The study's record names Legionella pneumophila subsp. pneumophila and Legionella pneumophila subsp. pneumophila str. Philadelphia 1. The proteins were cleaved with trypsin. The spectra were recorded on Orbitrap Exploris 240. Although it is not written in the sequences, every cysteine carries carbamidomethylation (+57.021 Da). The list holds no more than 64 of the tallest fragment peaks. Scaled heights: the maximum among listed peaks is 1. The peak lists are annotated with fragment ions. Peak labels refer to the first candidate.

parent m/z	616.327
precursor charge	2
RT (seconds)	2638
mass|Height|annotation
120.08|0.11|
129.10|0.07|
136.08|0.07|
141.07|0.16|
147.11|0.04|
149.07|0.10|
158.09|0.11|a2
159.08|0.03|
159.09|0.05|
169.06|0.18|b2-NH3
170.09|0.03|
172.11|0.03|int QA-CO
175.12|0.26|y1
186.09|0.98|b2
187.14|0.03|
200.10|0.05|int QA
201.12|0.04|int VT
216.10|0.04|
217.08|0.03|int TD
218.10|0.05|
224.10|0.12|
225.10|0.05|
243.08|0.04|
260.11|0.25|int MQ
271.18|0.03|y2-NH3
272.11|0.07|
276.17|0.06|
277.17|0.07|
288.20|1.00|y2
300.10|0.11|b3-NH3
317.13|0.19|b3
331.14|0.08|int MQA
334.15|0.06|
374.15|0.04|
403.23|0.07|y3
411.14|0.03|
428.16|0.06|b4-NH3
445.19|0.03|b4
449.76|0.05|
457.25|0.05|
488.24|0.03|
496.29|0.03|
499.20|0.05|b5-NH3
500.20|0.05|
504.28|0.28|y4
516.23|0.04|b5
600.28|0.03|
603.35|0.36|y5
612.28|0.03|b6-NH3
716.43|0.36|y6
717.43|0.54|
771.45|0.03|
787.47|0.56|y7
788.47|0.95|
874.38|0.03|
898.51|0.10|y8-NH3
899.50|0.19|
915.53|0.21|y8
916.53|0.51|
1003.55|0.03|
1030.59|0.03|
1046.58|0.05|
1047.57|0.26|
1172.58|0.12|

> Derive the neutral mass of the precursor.
It comes to 1230.639 Da, via (m/z − 1.00728) × 2.

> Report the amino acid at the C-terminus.
R, arginine.

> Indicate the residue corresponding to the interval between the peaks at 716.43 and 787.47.
The two peaks differ by 71.04; this matches alanine (A), residue mass 71.04.

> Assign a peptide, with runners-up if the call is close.
ANMQALVTDLR
Match probability: 99%